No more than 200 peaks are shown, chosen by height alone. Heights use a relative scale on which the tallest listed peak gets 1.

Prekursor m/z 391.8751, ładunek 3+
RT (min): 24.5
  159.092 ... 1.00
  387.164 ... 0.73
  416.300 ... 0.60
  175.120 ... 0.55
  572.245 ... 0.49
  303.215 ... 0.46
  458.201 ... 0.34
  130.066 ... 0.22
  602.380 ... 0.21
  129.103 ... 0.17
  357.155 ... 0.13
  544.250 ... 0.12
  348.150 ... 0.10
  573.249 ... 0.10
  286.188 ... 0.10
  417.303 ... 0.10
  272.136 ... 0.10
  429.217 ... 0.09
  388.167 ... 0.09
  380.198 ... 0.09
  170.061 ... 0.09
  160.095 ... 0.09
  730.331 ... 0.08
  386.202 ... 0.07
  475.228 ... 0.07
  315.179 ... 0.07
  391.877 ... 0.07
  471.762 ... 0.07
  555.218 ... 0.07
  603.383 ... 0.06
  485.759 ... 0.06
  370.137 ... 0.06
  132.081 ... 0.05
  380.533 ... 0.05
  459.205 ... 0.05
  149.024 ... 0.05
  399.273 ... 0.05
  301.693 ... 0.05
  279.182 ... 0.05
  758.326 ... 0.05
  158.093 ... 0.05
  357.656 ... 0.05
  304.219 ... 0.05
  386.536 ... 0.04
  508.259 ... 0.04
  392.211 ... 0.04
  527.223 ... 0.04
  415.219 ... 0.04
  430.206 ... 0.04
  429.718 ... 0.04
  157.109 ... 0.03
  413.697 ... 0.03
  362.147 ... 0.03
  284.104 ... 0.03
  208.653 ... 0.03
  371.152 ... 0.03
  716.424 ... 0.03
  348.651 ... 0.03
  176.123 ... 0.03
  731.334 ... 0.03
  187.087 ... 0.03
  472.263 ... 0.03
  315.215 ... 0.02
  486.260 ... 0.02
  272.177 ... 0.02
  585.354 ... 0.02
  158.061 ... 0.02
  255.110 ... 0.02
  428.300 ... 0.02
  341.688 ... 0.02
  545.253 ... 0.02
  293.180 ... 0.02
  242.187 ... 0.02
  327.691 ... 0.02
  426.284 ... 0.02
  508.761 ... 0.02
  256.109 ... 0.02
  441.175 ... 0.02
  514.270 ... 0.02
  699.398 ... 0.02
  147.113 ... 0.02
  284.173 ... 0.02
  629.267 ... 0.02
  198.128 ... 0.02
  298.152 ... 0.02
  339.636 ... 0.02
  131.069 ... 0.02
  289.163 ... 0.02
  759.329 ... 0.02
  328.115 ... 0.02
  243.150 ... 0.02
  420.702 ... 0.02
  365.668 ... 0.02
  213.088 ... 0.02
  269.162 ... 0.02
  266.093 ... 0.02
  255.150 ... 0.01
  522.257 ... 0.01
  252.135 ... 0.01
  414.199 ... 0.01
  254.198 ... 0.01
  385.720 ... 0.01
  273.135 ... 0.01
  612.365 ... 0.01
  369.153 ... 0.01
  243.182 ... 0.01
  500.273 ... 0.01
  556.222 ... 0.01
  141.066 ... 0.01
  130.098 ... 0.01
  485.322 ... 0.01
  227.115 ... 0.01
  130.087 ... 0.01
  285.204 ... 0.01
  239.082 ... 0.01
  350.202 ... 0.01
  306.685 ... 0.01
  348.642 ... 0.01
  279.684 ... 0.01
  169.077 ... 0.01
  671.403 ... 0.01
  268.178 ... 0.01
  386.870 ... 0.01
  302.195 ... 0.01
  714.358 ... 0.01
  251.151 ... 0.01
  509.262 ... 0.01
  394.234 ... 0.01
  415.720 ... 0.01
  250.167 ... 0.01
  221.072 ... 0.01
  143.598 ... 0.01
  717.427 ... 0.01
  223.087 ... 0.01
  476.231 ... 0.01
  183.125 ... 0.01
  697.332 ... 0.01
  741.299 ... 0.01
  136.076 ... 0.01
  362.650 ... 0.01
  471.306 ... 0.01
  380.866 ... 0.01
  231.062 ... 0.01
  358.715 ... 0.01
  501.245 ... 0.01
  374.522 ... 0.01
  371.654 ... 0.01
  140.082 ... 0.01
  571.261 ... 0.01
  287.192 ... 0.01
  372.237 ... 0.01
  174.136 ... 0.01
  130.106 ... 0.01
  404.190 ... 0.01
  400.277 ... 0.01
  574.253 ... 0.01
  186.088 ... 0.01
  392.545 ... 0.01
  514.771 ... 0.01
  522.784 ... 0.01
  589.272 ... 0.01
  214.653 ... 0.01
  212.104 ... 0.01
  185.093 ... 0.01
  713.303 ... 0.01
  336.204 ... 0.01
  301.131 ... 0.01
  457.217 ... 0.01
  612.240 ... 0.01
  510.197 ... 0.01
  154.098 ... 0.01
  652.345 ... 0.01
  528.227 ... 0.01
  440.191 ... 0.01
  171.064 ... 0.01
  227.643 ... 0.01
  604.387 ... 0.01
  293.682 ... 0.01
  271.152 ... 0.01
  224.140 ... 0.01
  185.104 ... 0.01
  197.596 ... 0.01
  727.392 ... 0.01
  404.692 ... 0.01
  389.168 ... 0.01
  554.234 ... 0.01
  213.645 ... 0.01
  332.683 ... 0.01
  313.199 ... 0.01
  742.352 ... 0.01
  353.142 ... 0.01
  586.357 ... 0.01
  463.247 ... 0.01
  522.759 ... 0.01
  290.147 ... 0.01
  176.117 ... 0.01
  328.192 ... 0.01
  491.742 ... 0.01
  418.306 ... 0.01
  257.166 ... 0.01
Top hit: RDDANWLKR (very high)
Mods: none; Calculated mass: 1172.6051 Da; Error: -1.3 ppm; Intensity explained: 68%; Bond coverage: 7 of 8; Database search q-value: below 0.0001; Taxon: Sulfurospirillum multivorans; Measured neutral mass: 1172.603 Da; Order not shown by the fragments: R1-D2
Peak annotations: y2-NH3²⁺ at 143.598, y1-H2O at 157.109, y1-NH3 at 158.093, immonium W at 159.092, immonium W isotope at 160.095, y1 at 175.120, y1 isotope at 176.123, int. AN at 186.088, y3²⁺ at 208.653, int. DD at 231.062, int. LK at 242.187, b2-NH3 at 255.110, b2 at 272.136, int. NW-CO at 273.135, y2-H2O at 285.204, y2-NH3 at 286.188, y2-NH3 isotope at 287.192, y4-NH3²⁺ at 293.180, y4-NH3²⁺ isotope at 293.682, int. NW at 301.131, y4²⁺ at 301.693, y4²⁺ isotope at 302.195, y2 at 303.215, y2 isotope at 304.219, y5-NH3²⁺ at 350.202, y5²⁺ at 358.715, b3-H2O at 369.153, b3-NH3 at 370.137, b6-NH3²⁺ at 371.152, b6-NH3²⁺ isotope at 371.654, y6-NH3²⁺ at 385.720, prec-NH3³⁺ at 386.202, prec-NH3³⁺ isotope at 386.536, prec-NH3³⁺ 2nd isotope at 386.870, b3 at 387.164, b3 isotope at 388.167, b3 2nd isotope at 389.168, prec³⁺ at 391.877, prec³⁺ isotope at 392.211, prec³⁺ 2nd isotope at 392.545, y6²⁺ at 394.234, y3-NH3 at 399.273, y3-NH3 isotope at 400.277, y3 at 416.300, y3 isotope at 417.303, y3 2nd isotope at 418.306, a4 at 430.206, b4-H2O at 440.191, b4-NH3 at 441.175, b4 at 458.201, b4 isotope at 459.205, b8-NH3²⁺ at 491.742, a5 at 544.250, a5 isotope at 545.253, b5-H2O at 554.234, b5-NH3 at 555.218, b5-NH3 isotope at 556.222, b5 at 572.245, b5 isotope at 573.249, b5 2nd isotope at 574.253, y4-NH3 at 585.354, y4-NH3 isotope at 586.357, y4 at 602.380, y4 isotope at 603.383, y4 2nd isotope at 604.387, y5-NH3 at 699.398, y5 at 716.424, y5 isotope at 717.427, a6 at 730.331, a6 isotope at 731.334, b6-NH3 at 741.299, b6 at 758.326, b6 isotope at 759.329

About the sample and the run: The study covers Sulfurospirillum multivorans and Sulfurospirillum cavolei NBRC 109482. Proteins were digested with trypsin. The fragmentation method was HCD, and the measurements were made on Orbitrap Fusion.